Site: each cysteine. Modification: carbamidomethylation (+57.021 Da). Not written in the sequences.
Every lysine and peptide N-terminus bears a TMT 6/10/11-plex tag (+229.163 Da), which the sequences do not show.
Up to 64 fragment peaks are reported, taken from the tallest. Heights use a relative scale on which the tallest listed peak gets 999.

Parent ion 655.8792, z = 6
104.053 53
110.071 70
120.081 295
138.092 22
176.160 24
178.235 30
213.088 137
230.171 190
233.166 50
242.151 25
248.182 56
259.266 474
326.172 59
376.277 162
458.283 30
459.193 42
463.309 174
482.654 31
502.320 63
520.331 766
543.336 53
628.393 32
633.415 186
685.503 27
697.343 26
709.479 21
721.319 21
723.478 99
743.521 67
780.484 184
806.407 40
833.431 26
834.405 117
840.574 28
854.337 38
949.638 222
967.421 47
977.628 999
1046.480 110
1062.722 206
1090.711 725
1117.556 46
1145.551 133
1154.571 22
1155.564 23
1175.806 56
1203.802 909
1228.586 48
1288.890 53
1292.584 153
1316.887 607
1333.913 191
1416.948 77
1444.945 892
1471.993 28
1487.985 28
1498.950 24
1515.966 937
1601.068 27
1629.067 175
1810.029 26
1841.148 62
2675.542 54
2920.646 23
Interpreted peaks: 376.277 is y1 +K; 463.309 is y2 +S; 520.331 is y3 +G; 633.415 is y4 +I; 780.484 is y5 +F; 743.521 is b3 +VKG; 840.574 is b4 +P; 977.628 is b5 +H; 1090.711 is b6 +I; 1203.802 is b7 +L; 1316.887 is b8 +L; 1444.945 is b9 +Q; 1629.067 is b11 +AL; 1841.148 is b13 +PD; 2920.646 is b22; 502.320 is y3-18; 1498.950 is b10-17; 949.638 is a5; 1062.722 is a6; 1175.806 is a7; 1288.890 is a8; 1416.948 is a9; 1601.068 is a11; 213.088 is int PD; 242.151 is int LQ; 326.172 is int LPD; 459.193 is int PDVM[+15.9949]; 697.343 is int PDIIEE; 104.053 is imm(M); 110.071 is imm(H); 120.081 is imm(F); 230.171 is intact tag
Best hit: VKGPHILLQALPDIIEEHPDVM[+15.9949]MVFIGSK, low or VKGPHILLQALPDIIEEHPDVMM[+15.9949]VFIGSK, very low
Observed mass: 3929.232 Da

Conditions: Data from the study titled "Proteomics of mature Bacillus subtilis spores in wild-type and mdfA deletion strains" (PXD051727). The material is from Bacillus subtilis PY79. Conditions of this sample: strain: PY79; material: mature spores; extract: high pH reversed-phase peptide fraction; fraction: 7. Proteins were proteolysed with trypsin. The measurements were made on Orbitrap Fusion.